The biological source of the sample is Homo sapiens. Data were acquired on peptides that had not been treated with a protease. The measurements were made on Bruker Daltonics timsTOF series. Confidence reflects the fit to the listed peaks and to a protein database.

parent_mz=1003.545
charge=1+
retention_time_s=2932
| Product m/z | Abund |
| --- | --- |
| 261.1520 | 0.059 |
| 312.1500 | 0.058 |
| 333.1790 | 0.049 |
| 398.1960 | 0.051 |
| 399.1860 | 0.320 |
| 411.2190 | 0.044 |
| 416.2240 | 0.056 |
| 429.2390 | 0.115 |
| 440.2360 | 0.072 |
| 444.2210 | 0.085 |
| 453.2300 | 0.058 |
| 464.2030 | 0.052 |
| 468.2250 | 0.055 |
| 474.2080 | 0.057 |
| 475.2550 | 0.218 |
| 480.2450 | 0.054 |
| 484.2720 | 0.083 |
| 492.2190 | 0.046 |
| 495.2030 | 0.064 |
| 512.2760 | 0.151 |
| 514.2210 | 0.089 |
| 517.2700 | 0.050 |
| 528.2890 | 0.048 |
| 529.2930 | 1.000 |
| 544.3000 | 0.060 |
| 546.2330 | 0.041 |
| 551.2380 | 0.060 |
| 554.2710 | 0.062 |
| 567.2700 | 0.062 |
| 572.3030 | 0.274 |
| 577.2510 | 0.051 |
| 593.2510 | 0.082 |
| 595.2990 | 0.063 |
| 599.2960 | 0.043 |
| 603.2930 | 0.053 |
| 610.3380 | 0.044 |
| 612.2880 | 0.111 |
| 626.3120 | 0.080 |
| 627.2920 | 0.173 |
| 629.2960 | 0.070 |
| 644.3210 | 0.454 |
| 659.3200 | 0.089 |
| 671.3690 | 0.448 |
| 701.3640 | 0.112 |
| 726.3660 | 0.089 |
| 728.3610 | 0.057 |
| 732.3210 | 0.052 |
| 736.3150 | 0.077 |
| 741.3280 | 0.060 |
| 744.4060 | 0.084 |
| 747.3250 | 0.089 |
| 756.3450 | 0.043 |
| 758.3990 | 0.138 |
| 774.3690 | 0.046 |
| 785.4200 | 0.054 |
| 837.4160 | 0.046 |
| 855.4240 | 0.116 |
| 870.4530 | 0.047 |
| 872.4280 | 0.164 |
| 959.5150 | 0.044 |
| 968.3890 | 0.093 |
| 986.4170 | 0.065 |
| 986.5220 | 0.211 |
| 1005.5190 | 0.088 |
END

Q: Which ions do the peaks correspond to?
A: {"y3": 333.1790, "y5": 529.2930, "y6": 644.3210, "b2": 261.1520, "b4": 475.2550, "b5": 572.3030, "b6": 671.3690, "b7": 758.3990, "b8": 872.4280, "y5-NH3": 512.2760, "y6-H2O": 626.3120, "y6-NH3": 627.2920, "y7-NH3": 726.3660, "b8-NH3": 855.4240, "a5": 544.3000, "prec-NH3": 986.5220, "internal-VDP": 312.1500, "internal-PVSN": 398.1960, "internal-DPVS": 399.1860, "internal-VDPV": 411.2190}

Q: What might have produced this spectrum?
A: FIVDPVSNL
Assignment confidence: confident, 99%

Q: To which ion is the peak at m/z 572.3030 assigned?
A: The ion at m/z 572.3030 is b5, corresponding to the first 5 residues (FIVDP), charge 1+.

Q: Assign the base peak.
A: Ion: y5. m/z: 529.2930. Corresponds to the last 5 residues (PVSNL), charge 1+.

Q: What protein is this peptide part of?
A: Desmoplakin (DSP, P15924), residues 2300 to 2308.